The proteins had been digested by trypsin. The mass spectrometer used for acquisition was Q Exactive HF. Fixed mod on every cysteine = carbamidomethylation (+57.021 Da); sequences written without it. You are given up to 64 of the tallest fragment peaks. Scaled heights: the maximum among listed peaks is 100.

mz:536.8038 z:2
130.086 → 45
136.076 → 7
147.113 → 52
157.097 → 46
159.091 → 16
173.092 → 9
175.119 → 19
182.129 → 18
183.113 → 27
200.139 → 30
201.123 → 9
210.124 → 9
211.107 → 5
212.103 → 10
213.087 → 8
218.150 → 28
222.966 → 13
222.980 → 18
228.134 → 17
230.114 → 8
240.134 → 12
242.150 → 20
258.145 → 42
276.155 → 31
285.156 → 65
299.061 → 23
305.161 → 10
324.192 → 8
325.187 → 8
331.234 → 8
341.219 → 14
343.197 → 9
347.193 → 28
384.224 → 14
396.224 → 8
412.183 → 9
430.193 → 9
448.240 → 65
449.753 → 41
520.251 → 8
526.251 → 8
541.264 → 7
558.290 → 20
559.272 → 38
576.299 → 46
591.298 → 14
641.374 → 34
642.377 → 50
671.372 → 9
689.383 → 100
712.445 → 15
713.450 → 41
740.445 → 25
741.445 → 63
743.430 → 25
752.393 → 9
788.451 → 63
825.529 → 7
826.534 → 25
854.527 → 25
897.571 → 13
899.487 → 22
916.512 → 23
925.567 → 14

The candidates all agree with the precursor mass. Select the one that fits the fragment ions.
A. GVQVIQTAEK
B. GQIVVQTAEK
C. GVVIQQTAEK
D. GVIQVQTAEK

Candidate A.

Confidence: 0.99
Fragment assignments:
  130.086 y1-NH3
  147.113 y1
  157.097 b2
  173.092 internal-TA
  200.139 internal-VQ-CO
  212.103 internal-QT-H2O
  228.134 internal-VQ
  230.114 internal-QT
  242.150 internal-IQ
  258.145 y2-H2O
  276.155 y2
  285.156 b3
  325.187 internal-IQT-H2O
  341.219 internal-QVI
  343.197 internal-IQT
  347.193 y3
  384.224 b4
  430.193 internal-QTAE
  448.240 y4
  449.753 y8-H2O 2+
  558.290 y5-H2O
  559.272 y5-NH3
  576.299 y5
  671.372 y6-H2O
  689.383 y6
  788.451 y7
  899.487 y8-NH3
  916.512 y8